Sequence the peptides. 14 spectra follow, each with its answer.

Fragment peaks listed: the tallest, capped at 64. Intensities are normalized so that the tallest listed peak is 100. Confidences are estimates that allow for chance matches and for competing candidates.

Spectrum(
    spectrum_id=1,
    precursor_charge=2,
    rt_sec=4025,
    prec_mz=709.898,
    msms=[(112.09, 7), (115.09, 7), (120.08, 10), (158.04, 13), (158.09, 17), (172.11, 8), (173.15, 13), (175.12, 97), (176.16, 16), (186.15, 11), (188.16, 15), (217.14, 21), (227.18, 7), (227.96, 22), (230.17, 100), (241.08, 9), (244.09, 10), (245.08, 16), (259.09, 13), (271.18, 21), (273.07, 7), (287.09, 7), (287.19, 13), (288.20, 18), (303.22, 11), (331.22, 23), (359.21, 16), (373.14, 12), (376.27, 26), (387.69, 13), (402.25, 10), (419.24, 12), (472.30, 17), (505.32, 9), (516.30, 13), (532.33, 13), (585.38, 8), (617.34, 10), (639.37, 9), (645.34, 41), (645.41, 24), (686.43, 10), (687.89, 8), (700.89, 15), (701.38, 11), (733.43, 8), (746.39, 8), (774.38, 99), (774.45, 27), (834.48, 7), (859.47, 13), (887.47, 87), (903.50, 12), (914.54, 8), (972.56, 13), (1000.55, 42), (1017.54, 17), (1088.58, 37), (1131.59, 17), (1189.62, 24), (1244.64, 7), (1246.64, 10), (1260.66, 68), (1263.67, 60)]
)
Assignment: (tmt)-TANEELLMLR, 99%
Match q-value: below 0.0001; Precursor neutral mass: 1417.781 Da
Assigned peaks: 112.09: Imm-R-NH3, 158.09: y1-NH3, 175.12: y1, 227.18: int(LL), 230.17: whole tag, 241.08: int(EE-H2O), 244.09: int(NE), 259.09: int(EE), 271.18: y2-NH3, 288.20: y2, 303.22: a1, 331.22: b1, 373.14: int(NEE), 402.25: b2, 419.24: y3, 516.30: b3, 532.33: y4, 617.34: a4, 645.34: b4, 645.41: y5, 700.89: parent-H2O++, 701.38: parent-NH3++, 746.39: a5, 774.38: b5, 774.45: y6, 859.47: a6, 887.47: b6, 903.50: y7, 972.56: a7, 1000.55: b7, 1017.54: y8, 1088.58: y9, 1131.59: b8

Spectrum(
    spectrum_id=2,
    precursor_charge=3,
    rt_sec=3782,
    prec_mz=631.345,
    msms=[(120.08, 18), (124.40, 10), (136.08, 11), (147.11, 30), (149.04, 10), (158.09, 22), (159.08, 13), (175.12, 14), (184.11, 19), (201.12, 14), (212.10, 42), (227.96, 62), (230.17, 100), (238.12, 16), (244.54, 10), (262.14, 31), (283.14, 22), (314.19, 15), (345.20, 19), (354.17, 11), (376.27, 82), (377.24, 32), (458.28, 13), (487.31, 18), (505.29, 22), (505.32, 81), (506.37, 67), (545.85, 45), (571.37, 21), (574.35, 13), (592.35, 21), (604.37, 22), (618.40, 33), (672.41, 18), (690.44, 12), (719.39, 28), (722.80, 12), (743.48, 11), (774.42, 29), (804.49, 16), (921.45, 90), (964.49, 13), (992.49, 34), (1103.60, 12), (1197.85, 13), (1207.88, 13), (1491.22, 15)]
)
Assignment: (tmt)-FQVDSDAPNALEK(tmt), 99%
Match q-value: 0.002; Precursor neutral mass: 1891.013 Da
Assigned peaks: 120.08: Imm-F, 230.17: whole tag, 283.14: int(APN), 354.17: int(APNA), 376.27: y1, 377.24: b1, 487.31: y2-H2O, 505.29: b2, 505.32: y2, 604.37: b3, 618.40: y3, 672.41: y4-NH3, 719.39: b4, 921.45: b6, 964.49: a7, 992.49: b7

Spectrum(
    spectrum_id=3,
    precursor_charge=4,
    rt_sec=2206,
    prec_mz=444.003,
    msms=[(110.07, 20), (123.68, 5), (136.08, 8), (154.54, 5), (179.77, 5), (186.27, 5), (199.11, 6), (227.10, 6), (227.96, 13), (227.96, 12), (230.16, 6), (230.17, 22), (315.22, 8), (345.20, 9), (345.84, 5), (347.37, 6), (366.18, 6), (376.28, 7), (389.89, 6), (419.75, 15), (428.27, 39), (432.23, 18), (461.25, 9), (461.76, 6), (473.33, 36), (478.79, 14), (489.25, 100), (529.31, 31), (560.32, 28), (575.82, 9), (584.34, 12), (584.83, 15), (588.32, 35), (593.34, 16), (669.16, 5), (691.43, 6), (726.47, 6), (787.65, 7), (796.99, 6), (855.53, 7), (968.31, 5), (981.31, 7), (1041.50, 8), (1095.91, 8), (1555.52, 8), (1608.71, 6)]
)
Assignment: (tmt)-DSGVQTTPERPK(tmt), 99%
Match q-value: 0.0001; Precursor neutral mass: 1771.983 Da
Assigned peaks: 199.11: int(TP), 227.10: int(PE), 230.17: whole tag, 315.22: y3++, 345.20: b1, 376.28: y1, 419.75: y5-NH3++, 428.27: y5++, 432.23: b2, 461.25: a3, 473.33: y2, 478.79: y6++, 489.25: b3, 529.31: y7++, 560.32: a4, 584.34: y8-H2O++, 584.83: y8-NH3++, 588.32: b4, 593.34: y8++, 855.53: y5

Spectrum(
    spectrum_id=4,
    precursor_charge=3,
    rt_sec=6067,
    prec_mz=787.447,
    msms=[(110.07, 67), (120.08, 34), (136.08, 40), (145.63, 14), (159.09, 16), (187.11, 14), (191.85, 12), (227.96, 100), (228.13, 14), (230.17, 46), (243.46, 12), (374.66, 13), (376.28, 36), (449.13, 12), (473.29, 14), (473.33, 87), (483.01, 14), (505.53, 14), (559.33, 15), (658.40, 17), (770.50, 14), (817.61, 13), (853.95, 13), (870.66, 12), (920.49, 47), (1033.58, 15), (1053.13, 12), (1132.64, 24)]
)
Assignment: (tmt)-ELSVFDLVYHNLIDPK(tmt), 90%
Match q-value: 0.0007; Precursor neutral mass: 2359.319 Da
Assigned peaks: 110.07: Imm-H, 120.08: Imm-F, 136.08: Imm-Y, 187.11: int(SV), 228.13: int(NL), 230.17: whole tag, 376.28: y1, 473.33: y2, 559.33: b3, 658.40: b4, 920.49: b6, 1033.58: b7, 1132.64: b8

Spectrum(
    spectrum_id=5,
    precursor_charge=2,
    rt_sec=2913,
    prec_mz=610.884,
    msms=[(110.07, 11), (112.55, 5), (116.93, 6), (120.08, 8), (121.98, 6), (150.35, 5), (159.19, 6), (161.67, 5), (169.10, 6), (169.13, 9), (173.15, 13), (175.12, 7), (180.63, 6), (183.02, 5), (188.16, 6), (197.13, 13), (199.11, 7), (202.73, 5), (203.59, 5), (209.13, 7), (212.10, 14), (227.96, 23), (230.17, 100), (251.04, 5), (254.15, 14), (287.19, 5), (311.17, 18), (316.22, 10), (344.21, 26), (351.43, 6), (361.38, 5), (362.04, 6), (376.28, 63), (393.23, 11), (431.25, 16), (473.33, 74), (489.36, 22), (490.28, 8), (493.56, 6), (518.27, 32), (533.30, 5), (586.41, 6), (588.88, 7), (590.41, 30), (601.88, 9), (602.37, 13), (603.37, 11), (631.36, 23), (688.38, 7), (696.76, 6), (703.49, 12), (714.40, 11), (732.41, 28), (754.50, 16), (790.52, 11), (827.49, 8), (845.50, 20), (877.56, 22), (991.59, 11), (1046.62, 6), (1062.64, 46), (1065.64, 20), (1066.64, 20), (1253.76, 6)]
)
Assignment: (tmt)-NSSITIK(tmt), 99%
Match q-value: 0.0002; Precursor neutral mass: 1219.753 Da
Assigned peaks: 230.17: whole tag, 316.22: a1, 344.21: b1, 376.28: y1, 431.25: b2, 489.36: y2, 490.28: a3, 518.27: b3, 590.41: y3, 601.88: parent-H2O++, 602.37: parent-NH3++, 603.37: a4, 631.36: b4, 703.49: y4, 714.40: b5-H2O, 732.41: b5, 790.52: y5, 827.49: b6-H2O, 845.50: b6, 877.56: y6

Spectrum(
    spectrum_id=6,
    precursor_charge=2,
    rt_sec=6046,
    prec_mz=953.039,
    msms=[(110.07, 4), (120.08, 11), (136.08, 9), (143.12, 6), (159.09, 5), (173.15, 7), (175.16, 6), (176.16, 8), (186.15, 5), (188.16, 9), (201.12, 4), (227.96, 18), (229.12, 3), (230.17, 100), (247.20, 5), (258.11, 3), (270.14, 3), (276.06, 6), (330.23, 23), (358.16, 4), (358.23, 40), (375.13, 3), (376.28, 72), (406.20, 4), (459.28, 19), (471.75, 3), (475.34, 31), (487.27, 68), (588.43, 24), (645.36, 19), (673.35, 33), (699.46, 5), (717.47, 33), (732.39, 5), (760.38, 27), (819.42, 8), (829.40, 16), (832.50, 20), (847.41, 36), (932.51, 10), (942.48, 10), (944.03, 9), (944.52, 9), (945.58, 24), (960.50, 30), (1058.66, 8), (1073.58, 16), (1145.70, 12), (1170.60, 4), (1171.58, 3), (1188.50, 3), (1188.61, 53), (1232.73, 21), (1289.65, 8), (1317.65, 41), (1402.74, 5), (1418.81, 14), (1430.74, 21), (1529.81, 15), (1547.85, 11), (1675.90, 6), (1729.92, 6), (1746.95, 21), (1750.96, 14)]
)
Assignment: (tmt)-QEWSSLLDELVK(tmt), 99%
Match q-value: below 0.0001; Precursor neutral mass: 1904.063 Da
Assigned peaks: 159.09: Imm-W, 201.12: int(SL), 229.12: int(LD), 230.17: whole tag, 330.23: a1, 358.16: int(LDE), 358.23: b1, 376.28: y1, 459.28: a2, 475.34: y2, 487.27: b2, 588.43: y3, 645.36: a3, 673.35: b3, 699.46: y4-H2O, 717.47: y4, 732.39: a4, 760.38: b4, 819.42: a5, 829.40: b5-H2O, 832.50: y5, 847.41: b5, 932.51: a6, 942.48: b6-H2O, 944.03: parent-H2O++, 944.52: parent-NH3++, 945.58: y6, 960.50: b6, 1058.66: y7, 1073.58: b7, 1145.70: y8, 1170.60: b8-H2O, 1171.58: b8-NH3, 1188.61: b8, 1232.73: y9, 1289.65: a9, 1317.65: b9, 1402.74: a10, 1418.81: y10, 1430.74: b10, 1529.81: b11, 1547.85: y11

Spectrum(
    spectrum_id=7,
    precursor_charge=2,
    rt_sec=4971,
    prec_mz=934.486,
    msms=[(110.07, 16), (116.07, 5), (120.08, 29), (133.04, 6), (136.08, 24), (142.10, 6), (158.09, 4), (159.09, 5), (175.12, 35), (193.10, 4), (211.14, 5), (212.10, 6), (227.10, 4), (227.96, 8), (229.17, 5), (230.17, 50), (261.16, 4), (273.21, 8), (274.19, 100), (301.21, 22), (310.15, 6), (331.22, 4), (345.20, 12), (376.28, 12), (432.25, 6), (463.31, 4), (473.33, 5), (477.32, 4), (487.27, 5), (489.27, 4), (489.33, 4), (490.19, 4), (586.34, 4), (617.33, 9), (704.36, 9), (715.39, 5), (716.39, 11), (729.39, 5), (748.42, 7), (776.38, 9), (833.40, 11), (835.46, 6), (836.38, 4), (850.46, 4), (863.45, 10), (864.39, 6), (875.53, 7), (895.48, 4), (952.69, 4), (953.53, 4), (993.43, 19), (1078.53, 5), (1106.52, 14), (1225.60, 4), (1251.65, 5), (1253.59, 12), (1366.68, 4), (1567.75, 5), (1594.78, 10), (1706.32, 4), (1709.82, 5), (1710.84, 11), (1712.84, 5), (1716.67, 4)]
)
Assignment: (tmt)-AMGQSC(cam)ELFLIDVR, 99%
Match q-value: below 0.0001; Precursor neutral mass: 1866.957 Da
Assigned peaks: 120.08: Imm-F, 133.04: Imm-C(cam), 158.09: y1-NH3, 175.12: y1, 230.17: whole tag, 261.16: int(LF), 273.21: a1, 274.19: y2, 301.21: b1, 432.25: b2, 489.27: b3, 490.19: int(SC(cam)EL), 617.33: b4, 704.36: b5, 864.39: b6, 875.53: y7, 993.43: b7, 1078.53: a8, 1106.52: b8, 1225.60: a9, 1251.65: y10, 1253.59: b9, 1366.68: b10, 1567.75: y13, 1594.78: b12

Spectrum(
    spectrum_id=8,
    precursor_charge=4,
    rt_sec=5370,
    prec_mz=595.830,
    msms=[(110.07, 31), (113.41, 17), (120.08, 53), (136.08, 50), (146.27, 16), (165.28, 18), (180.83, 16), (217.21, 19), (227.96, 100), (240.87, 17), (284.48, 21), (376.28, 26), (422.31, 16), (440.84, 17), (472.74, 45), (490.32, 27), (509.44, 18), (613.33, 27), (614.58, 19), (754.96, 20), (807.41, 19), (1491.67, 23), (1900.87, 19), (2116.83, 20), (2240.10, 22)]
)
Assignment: (tmt)-EYGLDHLPALIYFENK(tmt), 90%
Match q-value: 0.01; Precursor neutral mass: 2379.291 Da
Assigned peaks: 110.07: Imm-H, 120.08: Imm-F, 136.08: Imm-Y, 376.28: y1, 472.74: b6++, 490.32: y2, 613.33: b9++, 807.41: b5

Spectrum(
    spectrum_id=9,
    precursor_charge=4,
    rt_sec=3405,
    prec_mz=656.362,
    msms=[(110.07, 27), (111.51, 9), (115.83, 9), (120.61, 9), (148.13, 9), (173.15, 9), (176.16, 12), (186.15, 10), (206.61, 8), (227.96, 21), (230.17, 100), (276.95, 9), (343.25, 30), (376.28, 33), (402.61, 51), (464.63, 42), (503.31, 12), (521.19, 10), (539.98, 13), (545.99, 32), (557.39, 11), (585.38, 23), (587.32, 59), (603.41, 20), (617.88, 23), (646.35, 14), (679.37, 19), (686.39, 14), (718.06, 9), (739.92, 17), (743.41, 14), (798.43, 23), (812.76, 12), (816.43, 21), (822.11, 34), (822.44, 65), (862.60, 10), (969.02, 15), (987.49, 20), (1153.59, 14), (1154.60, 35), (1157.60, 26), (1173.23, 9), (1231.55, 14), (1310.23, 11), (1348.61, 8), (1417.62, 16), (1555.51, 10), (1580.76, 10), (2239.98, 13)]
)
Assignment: (tmt)-IEDVGEDEDADK(tmt)K(tmt)DK(tmt), 99%
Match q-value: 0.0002; Precursor neutral mass: 2621.419 Da
Assigned peaks: 230.17: whole tag, 343.25: b1, 376.28: y1, 402.61: y4+++, 464.63: y6+++, 545.99: y8+++, 587.32: b3, 603.41: y4++, 646.35: y11+++, 679.37: y12+++, 686.39: b4, 743.41: b5, 969.02: y11++, 987.49: b7, 1231.55: b9, 1417.62: b11

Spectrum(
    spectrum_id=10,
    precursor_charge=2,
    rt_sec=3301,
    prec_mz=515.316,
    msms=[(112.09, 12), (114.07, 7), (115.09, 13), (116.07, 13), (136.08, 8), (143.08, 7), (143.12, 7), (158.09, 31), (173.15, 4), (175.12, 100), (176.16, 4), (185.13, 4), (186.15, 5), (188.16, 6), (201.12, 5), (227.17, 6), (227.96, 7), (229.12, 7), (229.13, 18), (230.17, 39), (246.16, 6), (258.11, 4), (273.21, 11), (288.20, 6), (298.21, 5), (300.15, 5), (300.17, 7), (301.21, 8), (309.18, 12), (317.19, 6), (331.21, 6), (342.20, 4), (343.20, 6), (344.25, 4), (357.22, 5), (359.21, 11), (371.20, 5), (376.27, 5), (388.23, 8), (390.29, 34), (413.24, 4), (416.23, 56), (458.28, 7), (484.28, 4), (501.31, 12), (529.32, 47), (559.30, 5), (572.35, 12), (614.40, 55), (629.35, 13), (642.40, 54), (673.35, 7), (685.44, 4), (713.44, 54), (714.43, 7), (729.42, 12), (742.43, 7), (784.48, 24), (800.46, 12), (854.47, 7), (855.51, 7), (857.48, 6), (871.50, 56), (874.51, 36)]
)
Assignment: (tmt)-ADLLAAAR, 99%
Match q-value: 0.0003; Precursor neutral mass: 1028.617 Da
Assigned peaks: 112.09: Imm-R-NH3, 115.09: int(AA-CO), 143.08: int(AA), 158.09: y1-NH3, 175.12: y1, 185.13: int(LA), 201.12: int(DL-CO), 227.17: int(LL), 229.12: int(DL), 229.13: y2-NH3, 230.17: whole tag, 246.16: y2, 273.21: a1, 298.21: int(LLA), 300.17: y3-NH3, 301.21: b1, 317.19: y3, 342.20: int(DLL), 371.20: y4-NH3, 388.23: y4, 413.24: int(DLLA), 416.23: b2, 501.31: y5, 529.32: b3, 614.40: y6, 642.40: b4, 685.44: a5, 713.44: b5, 729.42: y7, 784.48: b6, 855.51: b7

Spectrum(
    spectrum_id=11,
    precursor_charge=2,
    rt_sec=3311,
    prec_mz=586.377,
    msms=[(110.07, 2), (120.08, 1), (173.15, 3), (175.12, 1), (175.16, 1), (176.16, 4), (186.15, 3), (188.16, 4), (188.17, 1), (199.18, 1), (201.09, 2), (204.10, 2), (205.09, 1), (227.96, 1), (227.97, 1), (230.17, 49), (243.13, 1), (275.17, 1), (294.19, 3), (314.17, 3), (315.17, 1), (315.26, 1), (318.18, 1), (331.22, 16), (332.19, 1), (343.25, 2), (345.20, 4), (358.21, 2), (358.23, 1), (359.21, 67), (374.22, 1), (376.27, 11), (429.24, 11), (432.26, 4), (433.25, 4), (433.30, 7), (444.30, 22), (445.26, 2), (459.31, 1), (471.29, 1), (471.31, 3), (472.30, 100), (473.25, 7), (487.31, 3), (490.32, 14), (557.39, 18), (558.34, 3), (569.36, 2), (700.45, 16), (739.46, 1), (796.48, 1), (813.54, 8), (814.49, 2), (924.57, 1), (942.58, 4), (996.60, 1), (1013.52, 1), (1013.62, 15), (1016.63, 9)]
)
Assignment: (tmt)-ELIPGGK(tmt), 99%
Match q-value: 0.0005; Precursor neutral mass: 1170.739 Da
Assigned peaks: 230.17: whole tag, 294.19: y4++, 331.22: a1, 359.21: b1, 376.27: y1, 433.30: y2, 444.30: a2, 472.30: b2, 490.32: y3, 557.39: a3, 569.36: y4-H2O, 700.45: y5, 739.46: b5, 796.48: b6, 813.54: y6

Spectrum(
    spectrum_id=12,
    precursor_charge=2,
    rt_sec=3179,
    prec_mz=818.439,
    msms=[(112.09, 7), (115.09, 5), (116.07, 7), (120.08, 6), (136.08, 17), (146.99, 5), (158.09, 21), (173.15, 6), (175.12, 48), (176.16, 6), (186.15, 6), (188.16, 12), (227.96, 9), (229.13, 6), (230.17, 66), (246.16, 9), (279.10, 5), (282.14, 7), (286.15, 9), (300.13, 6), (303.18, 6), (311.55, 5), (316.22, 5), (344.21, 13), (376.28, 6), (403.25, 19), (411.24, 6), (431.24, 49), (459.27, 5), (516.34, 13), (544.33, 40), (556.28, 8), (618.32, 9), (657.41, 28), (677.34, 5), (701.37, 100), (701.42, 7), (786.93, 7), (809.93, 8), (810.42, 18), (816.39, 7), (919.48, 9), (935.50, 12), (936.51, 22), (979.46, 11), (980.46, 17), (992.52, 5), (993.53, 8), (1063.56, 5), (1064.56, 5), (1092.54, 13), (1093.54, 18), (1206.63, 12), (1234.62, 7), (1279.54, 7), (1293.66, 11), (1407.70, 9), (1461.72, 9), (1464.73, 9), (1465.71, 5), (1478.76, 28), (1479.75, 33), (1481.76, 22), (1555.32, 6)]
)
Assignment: (tmt)-NSIIYDGANGVGAR, 99%
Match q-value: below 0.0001; Precursor neutral mass: 1634.863 Da
Assigned peaks: 112.09: Imm-R-NH3, 136.08: Imm-Y, 158.09: y1-NH3, 175.12: y1, 229.13: y2-NH3, 230.17: whole tag, 246.16: y2, 279.10: int(YD), 286.15: y3-NH3, 300.13: int(GANG), 303.18: y3, 316.22: a1, 344.21: b1, 403.25: a2, 431.24: b2, 459.27: y5, 516.34: a3, 544.33: b3, 556.28: y6-NH3, 657.41: b4, 701.37: y8, 809.93: parent-NH3++, 816.39: y9, 935.50: b6, 979.46: y10, 992.52: b7, 1063.56: b8, 1064.56: b8 iso1, 1092.54: y11, 1093.54: y11 iso1, 1206.63: a10, 1234.62: b10

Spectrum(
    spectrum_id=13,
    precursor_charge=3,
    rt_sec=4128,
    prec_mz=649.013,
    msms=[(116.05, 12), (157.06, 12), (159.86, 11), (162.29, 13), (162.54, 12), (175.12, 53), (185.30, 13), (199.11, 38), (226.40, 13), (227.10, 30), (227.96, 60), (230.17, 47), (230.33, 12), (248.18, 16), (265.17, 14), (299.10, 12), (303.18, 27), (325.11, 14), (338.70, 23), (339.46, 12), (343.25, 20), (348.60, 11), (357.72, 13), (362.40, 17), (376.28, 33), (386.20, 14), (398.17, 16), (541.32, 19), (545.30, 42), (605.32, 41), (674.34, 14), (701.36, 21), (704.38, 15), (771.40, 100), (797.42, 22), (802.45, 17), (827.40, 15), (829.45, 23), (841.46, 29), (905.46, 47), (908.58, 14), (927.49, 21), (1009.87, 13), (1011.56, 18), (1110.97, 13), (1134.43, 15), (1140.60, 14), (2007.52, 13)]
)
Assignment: (tmt)-LM(ox)DVSNLGVPEIEQR, 99%
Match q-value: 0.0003; Precursor neutral mass: 1944.017 Da
Assigned peaks: 175.12: y1, 230.17: whole tag, 303.18: y2, 343.25: b1, 386.20: y6++, 541.32: b3-CH4SO, 545.30: y4, 605.32: b3, 674.34: y5, 704.38: b4, 771.40: y6, 841.46: b6-CH4SO, 905.46: b6, 927.49: y8, 1011.56: b8-CH4SO

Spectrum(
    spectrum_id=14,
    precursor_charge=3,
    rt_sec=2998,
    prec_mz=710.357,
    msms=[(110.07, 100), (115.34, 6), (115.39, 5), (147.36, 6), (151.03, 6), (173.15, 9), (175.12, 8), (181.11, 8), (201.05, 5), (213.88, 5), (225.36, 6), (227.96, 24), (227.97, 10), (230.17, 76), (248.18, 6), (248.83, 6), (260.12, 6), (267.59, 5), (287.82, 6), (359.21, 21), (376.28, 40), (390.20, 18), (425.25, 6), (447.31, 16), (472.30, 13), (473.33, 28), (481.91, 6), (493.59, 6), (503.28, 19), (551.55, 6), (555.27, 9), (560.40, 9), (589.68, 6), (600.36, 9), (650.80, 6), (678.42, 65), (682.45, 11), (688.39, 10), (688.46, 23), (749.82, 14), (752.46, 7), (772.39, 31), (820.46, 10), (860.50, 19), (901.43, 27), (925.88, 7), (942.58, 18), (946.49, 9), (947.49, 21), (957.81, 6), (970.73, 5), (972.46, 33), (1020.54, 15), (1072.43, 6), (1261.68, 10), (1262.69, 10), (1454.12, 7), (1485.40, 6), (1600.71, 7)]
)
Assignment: (tmt)-C(cam)LPGDEAHC(cam)GDGALAK(tmt), 99%
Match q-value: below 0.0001; Precursor neutral mass: 2128.049 Da
Assigned peaks: 110.07: Imm-H, 230.17: whole tag, 376.28: y1, 390.20: b1, 447.31: y2, 503.28: b2, 555.27: b8++, 560.40: y3, 688.46: y5, 749.82: b12++, 772.39: b5, 860.50: y7, 901.43: b6, 972.46: b7, 1020.54: y8

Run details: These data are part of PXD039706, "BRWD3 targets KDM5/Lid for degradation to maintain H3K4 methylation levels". Sample source (organism): Drosophila melanogaster. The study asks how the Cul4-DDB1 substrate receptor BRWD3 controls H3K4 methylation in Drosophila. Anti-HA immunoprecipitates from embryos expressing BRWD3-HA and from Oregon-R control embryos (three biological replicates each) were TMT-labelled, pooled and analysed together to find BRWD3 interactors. Sample conditions: material: embryos; time: 18-24 h after egg laying; extract: anti-HA immunoprecipitation; mixed conditions: BRWD3-HA IP and Oregon-R control IP, 3 replicates each. Digestion was done with trypsin. Spectra from Orbitrap Fusion, fragmentation method HCD.